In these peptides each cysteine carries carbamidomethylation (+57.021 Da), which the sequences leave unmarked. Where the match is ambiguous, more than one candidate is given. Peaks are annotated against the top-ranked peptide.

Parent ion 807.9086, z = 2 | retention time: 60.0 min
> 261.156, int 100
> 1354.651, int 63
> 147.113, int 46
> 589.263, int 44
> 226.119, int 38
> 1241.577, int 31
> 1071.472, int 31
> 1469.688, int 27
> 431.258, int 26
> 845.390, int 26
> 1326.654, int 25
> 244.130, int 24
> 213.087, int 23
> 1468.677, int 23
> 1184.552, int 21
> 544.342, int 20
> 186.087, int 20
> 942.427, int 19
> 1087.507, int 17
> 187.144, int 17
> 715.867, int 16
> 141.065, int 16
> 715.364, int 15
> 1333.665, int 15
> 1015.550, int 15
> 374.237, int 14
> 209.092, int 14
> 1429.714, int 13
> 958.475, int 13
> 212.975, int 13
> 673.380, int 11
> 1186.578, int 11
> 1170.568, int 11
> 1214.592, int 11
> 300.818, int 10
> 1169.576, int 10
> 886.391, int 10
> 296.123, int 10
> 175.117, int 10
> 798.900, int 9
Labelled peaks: 147.113 y1, 186.087 b3, 213.087 internal PD, 226.119 internal GAP, 244.130 y2-NH3, 261.156 y2, 374.237 y3, 431.258 y4, 544.342 y5, 673.380 y6, 715.364 y13 2+, 715.867 y13 2+ M+1, 798.900 parent-H2O 2+, 942.427 b10, 1015.550 y9, 1071.472 b11, 1184.552 b12, 1241.577 b13, 1326.654 a14, 1354.651 b14, 1429.714 y13, 1468.677 b15, 1469.688 b15 M+1
Matches:
1) GGAPDTTARDELGLNK: 0.99
Elemental formula: C66H111N21O26
Monoisotopic mass: 1613.8009 Da
Precursor error: +1.1 ppm
Share of listed intensity explained: 71%
Cleavages seen: 8 of 15
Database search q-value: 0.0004
Source protein: Carbamoyl-phosphate synthase [ammonia], mitochondrial (Cps1, P07756)
Position in protein: 104-119
Precursor neutral mass: 1613.803 Da
Peptide ends: one end was not made by the enzyme
Residues whose order the peaks leave open: G1-A3, P4-T7, A8-D10

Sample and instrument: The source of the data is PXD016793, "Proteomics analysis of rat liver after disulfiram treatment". The sample derives from Rattus norvegicus. Sample details: strain: Sprague-Dawley; material: liver; treatment: none (standard diet alone); dose: 0 mg/kg body weight; medium: standard diet; time: 12 weeks. enzyme=trypsin. Spectra were recorded on Q Exactive using HCD fragmentation.